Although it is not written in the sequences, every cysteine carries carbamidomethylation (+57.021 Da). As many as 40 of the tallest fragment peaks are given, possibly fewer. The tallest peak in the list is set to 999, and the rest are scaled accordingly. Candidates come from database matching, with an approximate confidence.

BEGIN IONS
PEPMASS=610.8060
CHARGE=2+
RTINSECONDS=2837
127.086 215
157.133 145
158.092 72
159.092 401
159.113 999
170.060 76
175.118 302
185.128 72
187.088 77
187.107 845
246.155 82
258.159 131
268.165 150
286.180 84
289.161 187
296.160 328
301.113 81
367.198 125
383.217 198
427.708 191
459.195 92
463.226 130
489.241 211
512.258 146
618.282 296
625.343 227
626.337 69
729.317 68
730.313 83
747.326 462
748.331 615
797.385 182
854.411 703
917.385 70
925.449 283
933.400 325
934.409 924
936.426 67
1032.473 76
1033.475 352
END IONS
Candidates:
* [Gln->pyro-Glu]-QALAGGDLEHAR, firm
Mods: cyclisation to pyroglutamate on the N-terminus | Formula: C51H81N17O18 | Calculated mass: 1219.5945 Da | Explained intensity: 32% | Bond coverage: 8 of 11 | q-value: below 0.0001 | Source protein: Riboflavin biosynthesis protein (ribF, Q1LJB9) | Location: 184-195 | Organism: Cupriavidus metallidurans | Order taken from the database: Q1-L3, G6-D7
Peak labels:
175.118	y1
246.155	y2
383.217	y3
512.258	y4
625.343	y5
797.385	y7
854.411	y8
427.708	y8^2
925.449	y9
463.226	y9^2
296.160	b3
367.198	b4
158.092	y1-NH3
268.165	a3
301.113	int AGGD
Probably mixed in: SVVWEEAENR (2+), giving b2 187.107, y2 289.161, y4 489.241, y5 618.282, y6 747.326, y7 933.400, y8 1032.473

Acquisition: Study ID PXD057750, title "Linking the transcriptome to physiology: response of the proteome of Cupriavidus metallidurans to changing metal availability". The sample originates from Cupriavidus metallidurans CH34. Sample details: medium: Tris-buffered mineral salt medium with sodium gluconate. Cleavage enzyme: trypsin. Mass spectrometer: Orbitrap Exploris 480. Fragmentation method: HCD.